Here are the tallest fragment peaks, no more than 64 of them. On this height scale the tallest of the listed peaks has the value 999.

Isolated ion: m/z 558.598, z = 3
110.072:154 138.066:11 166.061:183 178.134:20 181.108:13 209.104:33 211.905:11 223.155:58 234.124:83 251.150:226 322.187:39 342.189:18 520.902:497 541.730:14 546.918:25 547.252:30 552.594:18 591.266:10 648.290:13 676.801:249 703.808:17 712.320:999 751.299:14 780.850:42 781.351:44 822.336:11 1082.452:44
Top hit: IHAGGRPYAC[+57.0215]AQC[+57.0215]GR
Confidence: almost certain
Mods: carbamidomethylation on C10 and carbamidomethylation on C13
Elemental formula: C68H108N26O20S2
Monoisotopic mass: 1672.7675 Da
Residues the ladder does not order: G5-R6, P7-Y8, A11-R15
Annotated peaks: 110.072: immonium H, 181.108: internal HA-CO, 209.104: internal HA, 223.155: a2, 251.150: b2, 322.187: b3, 342.189: internal AGGR, 520.902: y14³⁺, 541.730: y9²⁺, 552.594: precursor-H2O³⁺, 591.266: y5, 648.290: y11²⁺, 676.801: y12²⁺, 703.808: y13-NH3²⁺, 712.320: y13²⁺, 751.299: y6, 780.850: y14²⁺, 781.351: y14²⁺ M+1, 822.336: y7, 1082.452: y9

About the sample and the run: The specimen is from Homo sapiens. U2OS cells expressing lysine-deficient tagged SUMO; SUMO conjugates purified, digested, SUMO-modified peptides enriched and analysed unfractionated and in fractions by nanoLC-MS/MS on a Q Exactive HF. Sample details: strain: U2OS; material: cells; method: Q Exactive HF; fraction: F6. The digesting enzyme was trypsin. Dissociation method: HCD.